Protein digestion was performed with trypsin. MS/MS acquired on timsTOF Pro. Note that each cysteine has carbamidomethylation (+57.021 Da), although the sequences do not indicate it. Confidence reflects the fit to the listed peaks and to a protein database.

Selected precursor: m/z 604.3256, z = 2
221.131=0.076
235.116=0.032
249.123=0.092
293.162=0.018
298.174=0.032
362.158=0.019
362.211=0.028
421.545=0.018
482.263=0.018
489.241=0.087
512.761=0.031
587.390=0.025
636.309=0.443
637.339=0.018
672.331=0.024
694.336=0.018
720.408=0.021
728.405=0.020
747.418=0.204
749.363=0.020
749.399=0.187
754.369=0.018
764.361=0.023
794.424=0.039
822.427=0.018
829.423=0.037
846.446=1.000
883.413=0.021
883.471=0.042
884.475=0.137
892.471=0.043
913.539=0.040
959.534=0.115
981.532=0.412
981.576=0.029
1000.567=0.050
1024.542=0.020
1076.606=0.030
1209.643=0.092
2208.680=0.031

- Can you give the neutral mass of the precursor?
  It comes to 1206.637 Da, via (m/z − 1.00728) × 2.

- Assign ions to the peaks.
  221.131: a2 | 249.123: b2 | 489.241: y4 | 636.309: y5 | 672.331: PIFAQD internal | 749.399: y6 | 829.423: y7-NH3 | 846.446: y7 | 959.534: y8

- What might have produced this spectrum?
  TFLPIFAQDR
Certainty: confident

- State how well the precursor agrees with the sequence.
  Calculated m/z 604.3271 implies an error of -2.5 ppm.

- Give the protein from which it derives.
  Uncharacterized protein (EDS130_LOCUS17187, A0A814K4R1, Adineta ricciae), residues 700 to 709; number of other genes with the same peptide: 1.

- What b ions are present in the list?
  b2.

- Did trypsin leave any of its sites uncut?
  Missed sites: 0.